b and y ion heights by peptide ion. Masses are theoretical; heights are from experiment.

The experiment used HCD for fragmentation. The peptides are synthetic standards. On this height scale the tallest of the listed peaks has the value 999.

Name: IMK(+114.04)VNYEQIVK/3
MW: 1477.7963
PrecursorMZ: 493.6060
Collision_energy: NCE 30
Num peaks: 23
147.113 619 y1
244.138 60 b3^2
244.166 20 y4^2
245.132 290 b2
246.181 519 y2
293.673 20 b4^2
350.694 30 b5^2
359.265 270 y3
390.219 150 y6^2
487.270 210 b3
487.324 539 y4
496.747 20 b7^2
586.338 230 b4
616.366 999 y5
617.843 589 y9^2
666.853 20 b10^2
683.363 500 y10^2
700.381 170 b5
779.430 799 y6
863.444 70 b6
893.473 759 y7
992.541 509 y8
1120.546 70 b8

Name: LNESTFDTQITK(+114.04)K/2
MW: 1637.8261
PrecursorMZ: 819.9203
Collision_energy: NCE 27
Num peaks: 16
147.113 140 y1
228.134 799 b2
357.177 599 b3
389.251 460 y2
444.209 150 b4
490.298 829 y3
603.382 440 y4
706.357 270 y11^2
731.441 210 y5
763.378 150 y12^2
832.489 470 y6
947.516 879 y7
1094.584 999 y8
1195.632 839 y9
1282.664 789 y10
1411.706 450 y11

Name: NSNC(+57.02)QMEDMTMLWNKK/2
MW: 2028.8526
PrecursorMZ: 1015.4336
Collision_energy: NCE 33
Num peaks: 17
147.113 220 y1
202.082 599 b2
275.208 370 y2
316.125 240 b3
389.251 779 y3
476.156 280 b4
575.330 999 y4
604.214 100 b5
688.414 559 y5
819.455 370 y6
857.875 240 y13^2
920.502 370 y7
958.412 130 y15^2
1051.543 360 y8
1166.570 420 y9
1295.612 490 y10
1426.653 480 y11

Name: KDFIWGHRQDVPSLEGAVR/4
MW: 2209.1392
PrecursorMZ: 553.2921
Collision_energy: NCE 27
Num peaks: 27
175.119 170 y1
266.148 20 y5^2
274.187 60 y2
322.690 70 y6^2
345.224 80 y3
402.246 909 y4
414.732 450 y8^2
428.548 420 b10^3
461.570 220 b11^3
493.921 70 b12^3
504.282 40 b4
522.932 200 b13^3
531.289 999 y5
560.627 30 b14^3
603.641 80 b15^3
622.648 20 b16^3
642.318 450 b10^2
644.373 230 y6
656.346 50 y17^3
691.852 949 b11^2
694.689 30 y18^3
731.405 250 y7
740.378 40 b12^2
760.900 20 y14^2
783.894 649 b13^2
828.457 210 y8
840.436 240 b14^2

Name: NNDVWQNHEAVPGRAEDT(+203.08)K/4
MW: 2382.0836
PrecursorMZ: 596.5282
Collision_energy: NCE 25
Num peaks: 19
147.113 20 y1
229.093 569 b2
344.120 440 b3
443.188 270 b4
451.240 140 y2
538.765 120 y8^2
542.929 170 y13^3
569.239 30 b9^2
585.615 230 y14^3
604.758 30 b10^2
623.817 30 y10^2
629.268 40 b5
647.641 999 y15^3
680.664 400 y16^3
719.007 559 y17^3
746.333 90 b18^3
757.021 80 y18^3
966.933 500 b17^2
1307.576 40 b11

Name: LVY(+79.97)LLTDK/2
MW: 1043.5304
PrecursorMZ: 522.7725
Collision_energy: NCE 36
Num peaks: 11
147.113 290 y1
213.160 290 b2
262.140 370 y2
363.187 779 y3
456.189 829 b3
466.230 160 y7^2
476.271 410 y4
569.273 280 b4
589.356 290 y5
832.385 999 y6
931.454 410 y7

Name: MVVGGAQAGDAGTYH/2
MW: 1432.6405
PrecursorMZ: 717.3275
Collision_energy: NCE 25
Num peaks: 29
156.077 140 y1
231.116 909 b2
319.140 60 y2
330.185 210 b3
387.206 80 b4
420.188 30 y3
444.228 40 b5
460.199 30 y9^2
477.209 110 y4
515.265 110 b6
524.228 30 y11^2
548.246 190 y5
552.739 80 y12^2
602.273 999 y13^2
643.323 100 b7
651.807 70 y14^2
663.273 60 y6
714.360 100 b8
720.295 430 y7
771.382 10 b9
791.332 420 y8
886.409 30 b10
919.390 220 y9
990.428 140 y10
1047.449 230 y11
1104.470 809 y12
1203.539 410 y13
1278.578 10 b14
1302.607 20 y14

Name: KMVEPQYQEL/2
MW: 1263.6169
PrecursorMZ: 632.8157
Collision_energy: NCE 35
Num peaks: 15
132.102 856 y1
260.143 171 b2
261.145 86 y2
357.186 114 b6^2
359.211 342 b3
438.718 29 b7^2
488.254 828 b4
552.266 57 y4
585.307 143 b5
713.365 999 b6
777.378 371 y6
876.428 371 b7
1004.487 257 b8
1005.489 114 y8
1133.530 86 b9

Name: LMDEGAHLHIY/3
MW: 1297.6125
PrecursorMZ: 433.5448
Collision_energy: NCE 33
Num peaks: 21
182.081 999 y1
245.132 230 b2
295.165 769 y2
341.687 180 y5^2
360.159 60 b3
377.206 50 y6^2
405.716 390 y7^2
432.224 799 y3
470.238 240 y8^2
502.735 150 b9^2
527.751 539 y9^2
545.308 330 y4
593.271 350 y10^2
682.367 470 y5
753.404 140 y6
754.319 549 b7
810.426 689 y7
867.403 110 b8
939.468 350 y8
1004.462 90 b9
1054.495 529 y9

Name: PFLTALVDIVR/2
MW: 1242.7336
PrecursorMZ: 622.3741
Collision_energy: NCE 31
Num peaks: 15
175.119 262 y1
245.128 999 b2
274.187 20 y2
358.213 282 b3
387.271 192 y3
459.260 81 b4
502.298 131 y4
530.297 50 b5
601.367 262 y5
643.381 30 b6
714.451 373 y6
785.488 464 y7
886.536 979 y8
999.620 928 y9
1146.688 313 y10

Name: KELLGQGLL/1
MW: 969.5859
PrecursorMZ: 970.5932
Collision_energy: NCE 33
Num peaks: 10
132.102 222 y1
258.145 389 b2
371.229 851 b3
484.313 999 b4
487.287 92 y5
600.372 222 y6
669.393 647 b6
713.456 130 y7
726.414 611 b7
839.499 999 b8

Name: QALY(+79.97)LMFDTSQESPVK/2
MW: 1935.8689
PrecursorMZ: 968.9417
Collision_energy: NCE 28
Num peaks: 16
147.113 140 y1
200.103 170 b2
313.187 160 b3
343.234 340 y3
430.266 360 y4
556.217 90 b4
559.309 80 y5
774.399 130 y7
800.341 110 b6
869.394 120 y14^2
875.447 370 y8
990.474 689 y9
1137.542 969 y10
1268.583 999 y11
1381.667 579 y12
1624.696 130 y13

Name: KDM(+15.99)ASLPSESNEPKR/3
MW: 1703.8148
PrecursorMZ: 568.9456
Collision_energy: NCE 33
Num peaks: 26
175.119 500 y1
200.637 90 y3^2
244.129 80 b2
275.121 40 b5^2
322.180 50 y5^2
365.696 250 y6^2
380.189 70 b7^2
400.267 679 y3
423.705 40 b8^2
430.217 60 y7^2
462.202 60 b4
473.733 60 y8^2
522.259 999 y9^2
529.309 230 y4
549.234 250 b5
578.801 90 y10^2
643.352 380 y5
662.318 959 b6
730.384 649 y6
759.371 50 b7
788.867 140 y14^2
846.403 150 b8
859.427 260 y7
946.459 390 y8
975.445 90 b9
1043.512 370 y9